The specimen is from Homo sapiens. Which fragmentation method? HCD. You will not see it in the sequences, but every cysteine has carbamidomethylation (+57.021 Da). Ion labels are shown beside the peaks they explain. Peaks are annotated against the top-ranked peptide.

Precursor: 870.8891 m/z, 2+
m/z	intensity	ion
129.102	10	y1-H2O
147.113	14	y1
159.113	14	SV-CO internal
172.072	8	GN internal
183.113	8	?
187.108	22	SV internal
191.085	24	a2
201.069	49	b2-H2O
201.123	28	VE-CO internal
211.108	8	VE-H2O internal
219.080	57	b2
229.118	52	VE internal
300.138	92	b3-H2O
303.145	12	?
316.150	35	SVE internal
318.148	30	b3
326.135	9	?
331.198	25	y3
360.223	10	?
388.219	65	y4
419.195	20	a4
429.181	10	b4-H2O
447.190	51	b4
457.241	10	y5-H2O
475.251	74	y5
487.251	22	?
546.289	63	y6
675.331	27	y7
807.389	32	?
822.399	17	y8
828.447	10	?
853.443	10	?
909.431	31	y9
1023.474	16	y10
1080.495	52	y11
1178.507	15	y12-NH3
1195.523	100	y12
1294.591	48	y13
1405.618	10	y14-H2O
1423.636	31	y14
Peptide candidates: {"MSVEVDGNSFEASGPSK": "confident"}
Mods: none | Molecular formula: C72H113N19O29S | Calculated mass: 1739.7672 Da | Neutral mass: 1739.764 Da | Order not shown by the fragments: M1-S2, P15-S16